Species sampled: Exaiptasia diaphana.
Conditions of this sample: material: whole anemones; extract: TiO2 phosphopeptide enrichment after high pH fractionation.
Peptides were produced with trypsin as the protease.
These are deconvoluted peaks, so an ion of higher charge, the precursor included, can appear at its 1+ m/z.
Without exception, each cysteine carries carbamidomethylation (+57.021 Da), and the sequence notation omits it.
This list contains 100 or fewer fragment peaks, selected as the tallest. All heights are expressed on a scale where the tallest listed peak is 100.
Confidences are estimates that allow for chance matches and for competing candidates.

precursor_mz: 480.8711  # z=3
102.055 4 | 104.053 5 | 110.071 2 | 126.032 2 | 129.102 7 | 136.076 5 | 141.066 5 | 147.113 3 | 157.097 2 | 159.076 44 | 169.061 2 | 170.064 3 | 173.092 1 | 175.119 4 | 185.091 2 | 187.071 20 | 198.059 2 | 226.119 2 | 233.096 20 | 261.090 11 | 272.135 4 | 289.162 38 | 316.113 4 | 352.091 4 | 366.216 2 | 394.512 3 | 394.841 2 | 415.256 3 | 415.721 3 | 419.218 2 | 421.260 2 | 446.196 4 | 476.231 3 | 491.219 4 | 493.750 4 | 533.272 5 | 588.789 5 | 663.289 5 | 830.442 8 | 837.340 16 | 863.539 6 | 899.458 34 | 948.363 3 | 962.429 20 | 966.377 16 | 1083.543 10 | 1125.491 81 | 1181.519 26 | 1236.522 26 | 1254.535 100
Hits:
- DAEYARDESDNR - firm
Modified residues: none
Chemical formula: C56H85N19O26
Calculated mass: 1439.5913 Da
Mass error: +0.1 ppm
Matched intensity: 62%
Bond coverage: 8 of 11
What each peak is:
* 175.12 = y1
* 289.16 = y2
* 491.22 = y4
* 446.20 = y7++
* 962.43 = y8
* 1125.49 = y9
* 1254.54 = y10
* 663.29 = y11++
* 187.07 = b2
* 316.11 = b3
* 272.14 = y2-NH3
* 1236.52 = y10-H2O
* 169.06 = b2-H2O
* 159.08 = a2
* 102.06 = imm(E)
* 136.08 = imm(Y)